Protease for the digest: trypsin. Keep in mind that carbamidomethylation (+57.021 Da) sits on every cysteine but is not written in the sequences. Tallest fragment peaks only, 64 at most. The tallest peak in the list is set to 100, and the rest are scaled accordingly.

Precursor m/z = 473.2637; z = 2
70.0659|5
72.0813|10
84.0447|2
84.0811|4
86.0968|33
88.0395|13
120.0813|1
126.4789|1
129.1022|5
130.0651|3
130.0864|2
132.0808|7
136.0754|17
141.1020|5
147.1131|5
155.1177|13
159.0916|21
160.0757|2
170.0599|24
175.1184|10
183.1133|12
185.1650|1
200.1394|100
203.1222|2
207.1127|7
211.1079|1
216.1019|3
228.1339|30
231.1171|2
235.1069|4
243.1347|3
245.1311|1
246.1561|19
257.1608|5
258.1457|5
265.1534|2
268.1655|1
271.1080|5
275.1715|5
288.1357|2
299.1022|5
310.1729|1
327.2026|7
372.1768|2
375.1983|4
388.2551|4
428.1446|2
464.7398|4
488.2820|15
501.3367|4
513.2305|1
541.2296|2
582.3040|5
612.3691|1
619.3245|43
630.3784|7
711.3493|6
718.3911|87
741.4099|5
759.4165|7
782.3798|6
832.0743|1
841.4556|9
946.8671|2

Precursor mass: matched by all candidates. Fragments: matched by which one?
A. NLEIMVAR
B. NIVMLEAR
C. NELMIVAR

NIVMLEAR, option B.

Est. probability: 99%
Peak annotations: 200.1394 -> a2+, 718.3911 -> y6+, 619.3245 -> y5+, 86.0968 -> immonium L/I, 228.1339 -> b2+, 246.1561 -> y2+, 488.2820 -> y4+, 175.1184 -> y1+, 72.0813 -> immonium V, 327.2026 -> b3+, 375.1983 -> y3+, 243.1347 -> internal-LE, 203.1222 -> internal-VM-CO, 231.1171 -> internal-VM, 84.0447 -> immonium E-H2O, 211.1079 -> b2-NH3+, 310.1729 -> b3-NH3+, 245.1311 -> internal-ML